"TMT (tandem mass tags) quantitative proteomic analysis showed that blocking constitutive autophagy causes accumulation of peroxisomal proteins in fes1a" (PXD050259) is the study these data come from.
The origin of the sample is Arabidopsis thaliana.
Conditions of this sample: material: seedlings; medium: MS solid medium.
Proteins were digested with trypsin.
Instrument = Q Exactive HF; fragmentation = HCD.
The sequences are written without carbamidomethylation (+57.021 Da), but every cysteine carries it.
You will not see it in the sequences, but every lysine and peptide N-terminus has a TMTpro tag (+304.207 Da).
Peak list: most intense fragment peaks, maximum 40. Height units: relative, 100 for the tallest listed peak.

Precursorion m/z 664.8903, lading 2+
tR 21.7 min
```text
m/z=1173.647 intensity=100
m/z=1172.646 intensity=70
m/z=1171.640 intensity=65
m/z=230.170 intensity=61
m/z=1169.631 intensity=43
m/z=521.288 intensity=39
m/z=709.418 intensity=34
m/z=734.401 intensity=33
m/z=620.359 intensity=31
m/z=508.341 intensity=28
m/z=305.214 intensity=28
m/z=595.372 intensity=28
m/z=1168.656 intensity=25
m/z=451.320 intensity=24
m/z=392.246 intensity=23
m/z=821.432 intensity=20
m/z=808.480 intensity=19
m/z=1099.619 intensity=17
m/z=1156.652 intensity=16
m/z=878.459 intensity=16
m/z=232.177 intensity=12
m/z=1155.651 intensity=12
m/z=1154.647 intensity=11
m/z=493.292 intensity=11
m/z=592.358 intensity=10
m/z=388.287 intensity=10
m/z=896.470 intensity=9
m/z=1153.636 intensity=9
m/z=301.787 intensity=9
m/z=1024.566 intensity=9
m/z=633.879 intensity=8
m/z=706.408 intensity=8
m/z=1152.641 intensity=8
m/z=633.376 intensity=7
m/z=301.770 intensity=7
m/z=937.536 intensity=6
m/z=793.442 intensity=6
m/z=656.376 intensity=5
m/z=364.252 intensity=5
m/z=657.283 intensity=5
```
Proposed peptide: SEVNSGK, probability 0.99
Modifications: only the fixed ones | Chemical formula: C44[13C]14H99N11[15N]4O19 | Theoretical neutral mass: 1327.7593 Da | Mass error: +5.1 ppm | Matched intensity: 42% | Cleavages seen: 6 of 6 | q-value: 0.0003 | Protein match: Sucrose-phosphate synthase 1 (SPS1, Q94BT0) | Location: 751-757 | Protein's organism: Arabidopsis thaliana
Assignments:
```text
m/z=1173.647 intensity=100 ann=n/a
m/z=1172.646 intensity=70 ann=n/a
m/z=1171.640 intensity=65 ann=n/a
m/z=230.170 intensity=61 ann=n/a
m/z=1169.631 intensity=43 ann=n/a
m/z=521.288 intensity=39 ann=b2
m/z=709.418 intensity=34 ann=y4
m/z=734.401 intensity=33 ann=b4
m/z=620.359 intensity=31 ann=b3
m/z=508.341 intensity=28 ann=y2
m/z=305.214 intensity=28 ann=tag ion
m/z=595.372 intensity=28 ann=y3
m/z=1168.656 intensity=25 ann=n/a
m/z=451.320 intensity=24 ann=y1
m/z=392.246 intensity=23 ann=b1
m/z=821.432 intensity=20 ann=b5
m/z=808.480 intensity=19 ann=y5
m/z=1099.619 intensity=17 ann=n/a
m/z=1156.652 intensity=16 ann=n/a
m/z=878.459 intensity=16 ann=b6
m/z=232.177 intensity=12 ann=n/a
m/z=1155.651 intensity=12 ann=n/a
m/z=1154.647 intensity=11 ann=n/a
m/z=493.292 intensity=11 ann=a2
m/z=592.358 intensity=10 ann=a3
m/z=388.287 intensity=10 ann=n/a
m/z=896.470 intensity=9 ann=n/a
m/z=1153.636 intensity=9 ann=n/a
m/z=301.787 intensity=9 ann=n/a
m/z=1024.566 intensity=9 ann=n/a
m/z=633.879 intensity=8 ann=n/a
m/z=706.408 intensity=8 ann=a4
m/z=1152.641 intensity=8 ann=n/a
m/z=633.376 intensity=7 ann=n/a
m/z=301.770 intensity=7 ann=n/a
m/z=937.536 intensity=6 ann=y6
m/z=793.442 intensity=6 ann=a5
m/z=656.376 intensity=5 ann=precursor-NH3 2+
m/z=364.252 intensity=5 ann=a1
m/z=657.283 intensity=5 ann=n/a
```